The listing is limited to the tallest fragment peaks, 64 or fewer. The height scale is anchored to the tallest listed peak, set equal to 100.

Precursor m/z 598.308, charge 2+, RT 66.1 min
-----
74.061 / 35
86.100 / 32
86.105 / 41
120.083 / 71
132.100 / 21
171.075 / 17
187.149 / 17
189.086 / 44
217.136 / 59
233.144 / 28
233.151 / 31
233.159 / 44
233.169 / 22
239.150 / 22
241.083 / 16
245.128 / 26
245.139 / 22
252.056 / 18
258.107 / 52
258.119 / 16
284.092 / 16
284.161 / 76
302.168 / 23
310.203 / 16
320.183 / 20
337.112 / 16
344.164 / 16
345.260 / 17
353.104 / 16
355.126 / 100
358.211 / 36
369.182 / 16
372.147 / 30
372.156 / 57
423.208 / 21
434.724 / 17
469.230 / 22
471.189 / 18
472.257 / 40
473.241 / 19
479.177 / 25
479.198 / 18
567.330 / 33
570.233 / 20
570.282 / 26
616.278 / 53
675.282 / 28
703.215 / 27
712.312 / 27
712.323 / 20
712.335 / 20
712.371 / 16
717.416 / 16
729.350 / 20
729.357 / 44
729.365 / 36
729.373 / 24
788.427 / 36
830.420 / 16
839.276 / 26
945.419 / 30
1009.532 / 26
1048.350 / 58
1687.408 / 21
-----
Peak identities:
132.100 y1
233.151 y2
320.183 y3
258.107 b2
372.147 b3
616.278 b5
729.357 b6
302.168 y3-H2O
241.083 b2-NH3
355.126 b3-NH3
712.335 b6-NH3
358.211 PFL internal
472.257 NPFL internal
74.061 immonium T
120.083 immonium F
Best hit: QENPFLFSTI
Chance of being right: 99%
PTMs: none
Molecular formula: C56H82N12O17
Theoretical neutral mass: 1194.5921 Da
Matched intensity: 31%
Bonds covered: 7 of 9
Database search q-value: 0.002
Measured neutral mass: 1194.601 Da
Order not shown by the fragments: Q1-E2, P4-F5

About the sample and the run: Taxonomy: Homo sapiens. The study asks whether the peptide-editing chaperone tapasin focuses the MHC class I peptide repertoire toward high-affinity ligands. MHC class I peptides were eluted from 721.220 cells engineered to express tapasin and one of three closely related allomorphs: HLA-B*44:02 (tapasin dependent), HLA-B*44:05 (tapasin independent) or HLA-B*44:05 W147A (tapasin dependent). The peptides of each line were fractionated into pools and analysed by mass spectrometry. Recorded for this sample: strain: LCL 721.220; material: B-lymphoblast cell line; genotype: HLA-B*44:05 with tapasin; extract: MHC class I immunoaffinity purified peptides, acid eluted; fraction: 6. No protease digestion was performed before the peptides were measured. Note that the instrument was TripleTOF 5600.